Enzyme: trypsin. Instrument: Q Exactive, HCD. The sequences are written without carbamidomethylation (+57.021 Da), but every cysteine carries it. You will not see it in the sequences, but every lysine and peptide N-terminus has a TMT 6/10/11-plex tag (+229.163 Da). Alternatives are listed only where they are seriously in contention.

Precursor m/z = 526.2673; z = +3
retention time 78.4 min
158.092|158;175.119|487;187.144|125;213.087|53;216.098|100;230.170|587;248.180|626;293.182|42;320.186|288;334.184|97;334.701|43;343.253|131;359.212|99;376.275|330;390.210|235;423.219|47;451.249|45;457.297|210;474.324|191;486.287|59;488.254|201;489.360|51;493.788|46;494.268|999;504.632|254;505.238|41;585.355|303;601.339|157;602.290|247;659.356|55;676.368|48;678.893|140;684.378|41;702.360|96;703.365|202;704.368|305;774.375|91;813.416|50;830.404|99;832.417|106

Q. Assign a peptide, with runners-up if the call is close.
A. INQM[+15.9949]ATAPDSQR, probability 99%

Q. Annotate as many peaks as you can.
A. 175.119 y1, 390.210 y3, 505.238 y4, 602.290 y5, 774.375 y7, 343.253 b1, 457.297 b2, 585.355 b3, 158.092 y1-NH3, 230.170 intact tag

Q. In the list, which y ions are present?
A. y1, y3, y4, y5 and y7.

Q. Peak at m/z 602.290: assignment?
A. m/z 602.290 represents y5, namely the last 5 residues (PDSQR), charge 1+.

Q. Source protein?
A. Structural maintenance of chromosomes protein 3 (SMC3, Q9UQE7), residues 144 to 155.